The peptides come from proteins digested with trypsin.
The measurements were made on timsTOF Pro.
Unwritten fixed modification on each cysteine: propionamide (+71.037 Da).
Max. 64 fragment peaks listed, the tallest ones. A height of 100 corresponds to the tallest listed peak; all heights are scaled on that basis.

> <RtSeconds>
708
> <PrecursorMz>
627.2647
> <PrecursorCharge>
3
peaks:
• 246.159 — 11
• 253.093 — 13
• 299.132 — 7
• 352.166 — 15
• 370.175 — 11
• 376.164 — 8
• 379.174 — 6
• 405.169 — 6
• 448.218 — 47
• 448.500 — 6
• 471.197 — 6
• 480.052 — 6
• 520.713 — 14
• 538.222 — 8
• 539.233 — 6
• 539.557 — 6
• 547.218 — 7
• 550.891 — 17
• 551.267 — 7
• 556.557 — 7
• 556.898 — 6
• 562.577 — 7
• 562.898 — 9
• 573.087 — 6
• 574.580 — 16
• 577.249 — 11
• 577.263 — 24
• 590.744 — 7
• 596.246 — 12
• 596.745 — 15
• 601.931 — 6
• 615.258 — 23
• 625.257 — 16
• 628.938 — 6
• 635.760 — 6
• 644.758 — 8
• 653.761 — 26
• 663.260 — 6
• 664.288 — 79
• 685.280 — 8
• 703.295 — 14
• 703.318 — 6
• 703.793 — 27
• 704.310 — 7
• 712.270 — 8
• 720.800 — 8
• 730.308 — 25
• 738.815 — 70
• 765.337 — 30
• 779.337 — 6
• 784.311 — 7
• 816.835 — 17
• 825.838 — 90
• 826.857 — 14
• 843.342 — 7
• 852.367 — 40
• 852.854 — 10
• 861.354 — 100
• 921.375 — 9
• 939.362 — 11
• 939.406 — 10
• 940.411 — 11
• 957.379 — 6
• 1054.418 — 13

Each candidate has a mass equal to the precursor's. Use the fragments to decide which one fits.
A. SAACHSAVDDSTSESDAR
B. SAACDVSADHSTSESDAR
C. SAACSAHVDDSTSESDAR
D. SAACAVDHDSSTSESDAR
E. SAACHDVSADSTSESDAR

Pick D, SAACAVDHDSSTSESDAR.

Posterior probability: 99%
Fragment ions: 246.159: y2; 253.093: int(DH); 448.218: y4; 471.197: b9^2; 550.891: y15^3; 577.263: y5; 596.246: y11^2; 596.745: y11^2+i; 644.758: y12-H2O^2; 653.761: y12^2; 664.288: y6; 703.295: y13^2; 730.308: y14-NH3^2; 738.815: y14^2; 765.337: y7; 816.835: y15-H2O^2; 825.838: y15^2; 852.367: y8; 852.854: y16-NH3^2; 861.354: y16^2; 921.375: y9-H2O; 939.406: y9; 940.411: y9+i; 1054.418: y10